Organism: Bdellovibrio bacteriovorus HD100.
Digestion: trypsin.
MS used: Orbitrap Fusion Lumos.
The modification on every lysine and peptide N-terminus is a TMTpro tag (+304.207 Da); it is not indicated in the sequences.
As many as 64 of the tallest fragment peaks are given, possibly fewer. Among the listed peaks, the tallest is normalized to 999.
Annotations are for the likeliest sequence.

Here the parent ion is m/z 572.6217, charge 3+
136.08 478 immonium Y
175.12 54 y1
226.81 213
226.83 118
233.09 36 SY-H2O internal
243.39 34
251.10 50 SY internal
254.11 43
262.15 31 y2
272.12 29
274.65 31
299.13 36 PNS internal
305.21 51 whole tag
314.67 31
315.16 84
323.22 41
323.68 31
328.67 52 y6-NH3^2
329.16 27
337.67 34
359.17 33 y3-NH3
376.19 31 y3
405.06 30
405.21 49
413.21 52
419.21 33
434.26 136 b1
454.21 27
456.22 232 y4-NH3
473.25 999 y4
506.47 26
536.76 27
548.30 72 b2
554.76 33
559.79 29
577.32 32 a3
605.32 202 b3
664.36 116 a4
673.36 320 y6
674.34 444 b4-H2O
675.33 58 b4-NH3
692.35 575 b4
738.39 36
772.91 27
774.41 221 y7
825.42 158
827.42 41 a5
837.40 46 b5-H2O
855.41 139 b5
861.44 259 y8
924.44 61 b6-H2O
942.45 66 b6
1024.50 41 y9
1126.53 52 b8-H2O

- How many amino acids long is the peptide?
  13 amino acid residues.

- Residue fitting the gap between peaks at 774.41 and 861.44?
  A difference of 87.03 is observed; it matches serine (S), residue mass 87.03.

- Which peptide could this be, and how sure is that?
  ENGSYSTTVPNSR (firm)

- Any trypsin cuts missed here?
  None.

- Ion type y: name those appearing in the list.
  y1, y2, y3, y4, y6, y7, y8 and y9.

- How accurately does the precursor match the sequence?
  Calc. m/z 572.6222, error -0.8 ppm.

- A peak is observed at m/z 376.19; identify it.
  That peak, m/z 376.19, is y3: the last 3 residues (NSR), charge 1+.